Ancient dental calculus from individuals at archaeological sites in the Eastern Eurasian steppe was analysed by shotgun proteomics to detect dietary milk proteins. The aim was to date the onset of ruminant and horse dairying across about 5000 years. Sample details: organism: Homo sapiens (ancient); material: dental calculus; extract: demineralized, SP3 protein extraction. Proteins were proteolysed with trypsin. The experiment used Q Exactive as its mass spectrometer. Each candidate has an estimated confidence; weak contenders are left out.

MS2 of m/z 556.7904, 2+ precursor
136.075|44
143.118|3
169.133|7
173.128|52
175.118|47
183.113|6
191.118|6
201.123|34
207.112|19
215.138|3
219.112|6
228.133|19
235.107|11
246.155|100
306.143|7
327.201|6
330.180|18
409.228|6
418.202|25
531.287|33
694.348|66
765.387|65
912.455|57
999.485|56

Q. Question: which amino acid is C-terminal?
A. Arginine (R).

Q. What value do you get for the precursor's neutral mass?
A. Taking the proton mass 1.00728 off the m/z and then multiplying by 2 gives 1111.566 Da.

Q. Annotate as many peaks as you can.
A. 175.12 = y1 +R; 246.16 = y2 +A; 418.20 = y4 +GD; 531.29 = y5 +L; 694.35 = y6 +Y; 765.39 = y7 +A; 912.46 = y8 +F; 999.49 = y9 +S; 201.12 = b2 +IS; 183.11 = b2-H2O; 330.18 = b3-H2O; 173.13 = a2; 191.12 = int FA-CO; 207.11 = int SF-CO; 219.11 = int FA; 235.11 = int SF; 306.14 = int SFA; 136.08 = imm(Y)

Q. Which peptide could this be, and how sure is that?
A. ISFAYLGDAR, 0.99

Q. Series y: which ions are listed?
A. y1, y2, y4, y5, y6, y7, y8 and y9.